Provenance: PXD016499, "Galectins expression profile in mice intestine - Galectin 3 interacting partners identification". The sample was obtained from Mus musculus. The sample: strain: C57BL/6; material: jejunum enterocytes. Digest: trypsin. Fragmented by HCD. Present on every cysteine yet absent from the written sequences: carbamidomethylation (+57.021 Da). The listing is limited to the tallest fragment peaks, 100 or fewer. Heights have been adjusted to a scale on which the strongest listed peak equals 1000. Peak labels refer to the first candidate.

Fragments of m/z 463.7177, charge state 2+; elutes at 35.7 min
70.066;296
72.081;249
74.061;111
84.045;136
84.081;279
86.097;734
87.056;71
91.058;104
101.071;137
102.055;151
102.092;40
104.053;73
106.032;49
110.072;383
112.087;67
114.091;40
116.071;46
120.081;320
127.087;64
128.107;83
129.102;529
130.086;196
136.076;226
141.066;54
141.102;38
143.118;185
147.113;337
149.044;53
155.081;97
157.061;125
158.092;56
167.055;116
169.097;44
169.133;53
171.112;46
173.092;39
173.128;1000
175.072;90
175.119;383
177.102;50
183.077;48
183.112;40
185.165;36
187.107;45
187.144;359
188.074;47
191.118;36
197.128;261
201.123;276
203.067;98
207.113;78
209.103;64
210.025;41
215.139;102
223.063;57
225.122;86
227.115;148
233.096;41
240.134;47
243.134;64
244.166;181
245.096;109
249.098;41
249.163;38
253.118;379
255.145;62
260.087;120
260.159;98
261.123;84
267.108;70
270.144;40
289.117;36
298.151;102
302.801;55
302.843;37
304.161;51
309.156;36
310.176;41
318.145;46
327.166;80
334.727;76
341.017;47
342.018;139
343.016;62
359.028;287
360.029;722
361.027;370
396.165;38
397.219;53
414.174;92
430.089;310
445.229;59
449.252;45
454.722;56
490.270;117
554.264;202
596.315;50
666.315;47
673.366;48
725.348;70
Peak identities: 147.11: y1 +K, 310.18: y2 +Y, 554.26: y4 +PM[+15.9949], 203.07: b2 +SD, 260.09: b3 +G, 129.10: y1-H2O, 130.09: y1-NH3, 490.27: y4-CH4SO, 175.07: a2, 70.07: imm. P, 84.08: imm. K-NH3, 86.10: imm. L/I, 104.05: imm. M, 136.08: imm. Y
Leading candidate: SDGIPM[+15.9949]YK
Assignment confidence: 0.99
Chemical formula: C40H63N9O14S
Theoretical neutral mass: 925.4215 Da
Matched intensity: 24%
Backbone bonds with an ion: 5 of 7
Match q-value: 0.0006
Measured neutral mass: 925.421 Da